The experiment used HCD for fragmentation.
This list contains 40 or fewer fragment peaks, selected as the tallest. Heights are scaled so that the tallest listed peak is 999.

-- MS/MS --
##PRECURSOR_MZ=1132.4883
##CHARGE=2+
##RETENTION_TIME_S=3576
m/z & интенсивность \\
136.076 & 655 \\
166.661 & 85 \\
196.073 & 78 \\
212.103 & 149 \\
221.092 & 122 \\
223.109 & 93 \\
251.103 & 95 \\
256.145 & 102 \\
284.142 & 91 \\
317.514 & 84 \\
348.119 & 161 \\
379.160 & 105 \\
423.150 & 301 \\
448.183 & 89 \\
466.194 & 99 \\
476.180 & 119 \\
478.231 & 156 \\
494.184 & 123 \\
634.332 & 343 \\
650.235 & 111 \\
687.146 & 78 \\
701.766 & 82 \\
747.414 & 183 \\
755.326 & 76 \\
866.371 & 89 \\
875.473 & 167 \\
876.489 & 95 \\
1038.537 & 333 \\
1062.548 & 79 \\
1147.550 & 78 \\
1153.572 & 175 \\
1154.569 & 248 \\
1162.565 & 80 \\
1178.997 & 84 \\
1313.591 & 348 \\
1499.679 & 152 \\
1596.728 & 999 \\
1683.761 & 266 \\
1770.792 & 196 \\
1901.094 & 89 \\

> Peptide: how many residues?
The peptide has 19 residues.

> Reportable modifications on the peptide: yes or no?
Yes, the peptide carries carbamidomethylation on C10.

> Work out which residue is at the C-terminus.
Threonine (T)

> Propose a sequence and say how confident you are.
DSYGASSPWC(cam)DYQLRPNFT [secure]

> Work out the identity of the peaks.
[(478.231, "y4"), (634.332, "y5"), (747.414, "y6"), (875.473, "y7"), (1038.537, "y8"), (1153.572, "y9"), (1313.591, "y10"), (1499.679, "y11"), (1596.728, "y12"), (1683.761, "y13"), (1770.792, "y14"), (423.150, "b4"), (494.184, "b5"), (348.119, "b3-H2O"), (476.180, "b5-H2O"), (650.235, "b7-H2O"), (466.194, "a5"), (212.103, "internal-PN"), (221.092, "internal-YG"), (223.109, "internal-SY-CO"), (251.103, "internal-SY"), (256.145, "internal-PW-CO"), (284.142, "internal-PW"), (379.160, "internal-SYGA"), (136.076, "immonium Y"), (1154.569, "y9+i")]

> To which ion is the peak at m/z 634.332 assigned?
The annotation at m/z 634.332 is y5, which stands for the last 5 residues (RPNFT), charge 1+.

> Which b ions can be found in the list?
b4 and b5.

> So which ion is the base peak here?
m/z 1596.728 represents y12, namely the last 12 residues (PWCDYQLRPNFT), charge 1+.

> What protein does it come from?
Glycogen debranching enzyme (AGL, P35573), residues 1364 to 1382.